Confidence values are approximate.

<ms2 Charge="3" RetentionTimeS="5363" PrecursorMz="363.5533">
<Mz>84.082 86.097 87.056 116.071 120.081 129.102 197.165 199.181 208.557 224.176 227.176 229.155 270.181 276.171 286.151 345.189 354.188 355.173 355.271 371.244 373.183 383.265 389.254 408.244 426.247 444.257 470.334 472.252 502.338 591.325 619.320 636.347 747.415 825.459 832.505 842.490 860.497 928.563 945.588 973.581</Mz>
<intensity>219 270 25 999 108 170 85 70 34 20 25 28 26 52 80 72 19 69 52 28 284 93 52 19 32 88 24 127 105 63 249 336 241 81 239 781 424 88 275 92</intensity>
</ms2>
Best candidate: RESVFKLLP - 99%
Molecular formula: C51H85N13O13
Theoretical neutral mass: 1087.6390 Da
Mass error: -0.8 ppm
Intensity explained: 83%
Order taken from the database: R1-E2
Peaks accounted for: 84.082 -> imm. K-17, 86.097 -> imm. L/I, 116.071 -> y1, 120.081 -> imm. F, 199.181 -> internal LL-28, 227.176 -> internal LL, 229.155 -> y2, 276.171 -> internal FK, 286.151 -> b2, 345.189 -> a3, 355.173 -> b3-18, 355.271 -> internal KLL, 373.183 -> b3, 389.254 -> internal FKL, 444.257 -> a4, 470.334 -> y4, 472.252 -> b4, 502.338 -> internal FKLL, 591.325 -> a5, 619.320 -> b5, 747.415 -> b6, 832.505 -> a7, 842.490 -> b7-18, 860.497 -> b7, 945.588 -> a8, 973.581 -> b8

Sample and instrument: The origin of the sample is Homo sapiens. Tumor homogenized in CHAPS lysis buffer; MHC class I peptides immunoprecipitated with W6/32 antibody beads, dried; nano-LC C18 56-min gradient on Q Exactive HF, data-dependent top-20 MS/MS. A protease was not used on the sample before the peptides were measured. Spectra were acquired on Q Exactive HF.